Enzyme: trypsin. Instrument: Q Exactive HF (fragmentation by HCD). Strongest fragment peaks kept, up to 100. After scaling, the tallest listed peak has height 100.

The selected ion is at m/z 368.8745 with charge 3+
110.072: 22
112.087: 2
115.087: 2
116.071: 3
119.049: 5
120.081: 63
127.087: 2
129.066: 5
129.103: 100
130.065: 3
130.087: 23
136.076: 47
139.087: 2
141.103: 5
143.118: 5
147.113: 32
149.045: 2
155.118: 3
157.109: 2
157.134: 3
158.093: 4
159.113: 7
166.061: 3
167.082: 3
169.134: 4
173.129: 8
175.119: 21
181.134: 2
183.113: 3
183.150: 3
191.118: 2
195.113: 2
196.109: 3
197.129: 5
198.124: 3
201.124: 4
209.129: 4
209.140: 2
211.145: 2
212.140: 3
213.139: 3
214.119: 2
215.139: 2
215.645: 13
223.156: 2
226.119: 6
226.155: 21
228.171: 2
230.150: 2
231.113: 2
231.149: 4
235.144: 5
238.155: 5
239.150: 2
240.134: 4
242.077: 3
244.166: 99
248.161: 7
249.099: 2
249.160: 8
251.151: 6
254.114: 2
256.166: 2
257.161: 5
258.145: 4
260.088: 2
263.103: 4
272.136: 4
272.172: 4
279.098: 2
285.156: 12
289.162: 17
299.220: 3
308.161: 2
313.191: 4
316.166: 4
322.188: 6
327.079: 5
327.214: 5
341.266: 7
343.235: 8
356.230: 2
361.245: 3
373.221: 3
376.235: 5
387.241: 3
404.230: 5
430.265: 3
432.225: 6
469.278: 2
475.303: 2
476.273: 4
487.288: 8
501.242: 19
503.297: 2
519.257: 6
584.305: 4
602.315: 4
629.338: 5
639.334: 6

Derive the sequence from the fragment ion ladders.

Precursor: m/z 368.8745; charge: 3+; neutral mass: 1103.602 Da.

Beginning at water plus a proton (19.018), read the y ions from the C-terminus:
y1 147.113: +128.095 = K
y2 244.166: +97.053 = P
y3 343.235: +99.069 = V
y4 430.265: +87.030 = S
y5 487.288: +57.023 = G
y6 602.315: +115.027 = D
Delta (MH+ - last y): 502.29 = an unassigned stretch

From the N-terminus, the b series, with one proton (1.007) as its origin:
b2 228.171: +227.164 = maybe K + V; order not shown
b(n) 356.230: +128.059 = maybe Q, or A + G; order not shown
b(n) 503.297: +147.067 = F

So far the sequence reads [gap 227.164][gap 128.059]FDGSVPK, with masses in place of the unread parts.

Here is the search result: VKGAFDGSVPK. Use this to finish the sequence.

227.164 Da is VK, whose residues add up to 227.163.
128.059 Da is GA, whose residues add up to 128.059.
Whole peptide: calculated 1103.598 Da, measured 1103.602.

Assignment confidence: 99%
Assignments: 129.103 (y1-H2O+), 244.166 (y2+), 120.081 (immonium F), 147.113 (y1+), 130.087 (y1-NH3+), 226.155 (y2-H2O+), 487.288 (y5+), 343.235 (y3+), 404.230 (int(KGAF)), 257.161 (int(KGA)), 235.144 (y5-H2O++), 602.315 (y6+), 584.305 (y6-H2O+), 242.077 (int(DGS-H2O)), 430.265 (y4+), 503.297 (b5+), 228.171 (b2+), 260.088 (int(DGS)), 475.303 (a5+), 211.145 (b2-NH3+), 356.230 (b4+), 469.278 (y5-H2O+)